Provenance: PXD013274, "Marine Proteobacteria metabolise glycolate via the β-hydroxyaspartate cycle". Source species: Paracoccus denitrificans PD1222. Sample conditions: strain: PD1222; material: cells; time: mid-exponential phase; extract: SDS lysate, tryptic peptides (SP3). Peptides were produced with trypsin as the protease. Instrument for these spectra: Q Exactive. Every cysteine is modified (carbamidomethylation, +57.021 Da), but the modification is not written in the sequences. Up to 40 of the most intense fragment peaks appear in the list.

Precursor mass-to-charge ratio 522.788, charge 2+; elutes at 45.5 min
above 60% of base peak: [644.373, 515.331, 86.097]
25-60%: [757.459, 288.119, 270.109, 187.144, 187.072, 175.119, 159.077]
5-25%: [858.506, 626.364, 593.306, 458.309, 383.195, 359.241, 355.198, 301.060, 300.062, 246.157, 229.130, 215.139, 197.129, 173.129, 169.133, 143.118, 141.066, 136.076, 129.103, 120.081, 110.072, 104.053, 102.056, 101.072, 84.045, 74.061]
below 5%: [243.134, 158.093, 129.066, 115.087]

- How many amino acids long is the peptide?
  Number of residues: 10.

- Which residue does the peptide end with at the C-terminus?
  Arginine, written R.

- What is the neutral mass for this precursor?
  The expression (m/z − 1.00728) × 2 evaluates to 1043.561 Da.

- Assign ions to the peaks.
  175.119 y1
246.157 y2
359.241 y3
458.309 y4
515.331 y5
644.373 y6
757.459 y7
858.506 y8
187.072 b2
288.119 b3
158.093 y1-NH3
229.130 y2-NH3
626.364 y6-H2O
270.109 b3-H2O
383.195 b4-H2O
159.077 a2
187.144 TI-CO internal
197.129 TI-H2O internal
215.139 TI internal
243.134 IE internal
74.061 Imm-T
84.045 Imm-E-H2O
86.097 Imm-L/I
102.056 Imm-E

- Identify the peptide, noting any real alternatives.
  - GETIEGVIAR (confidence 0.99)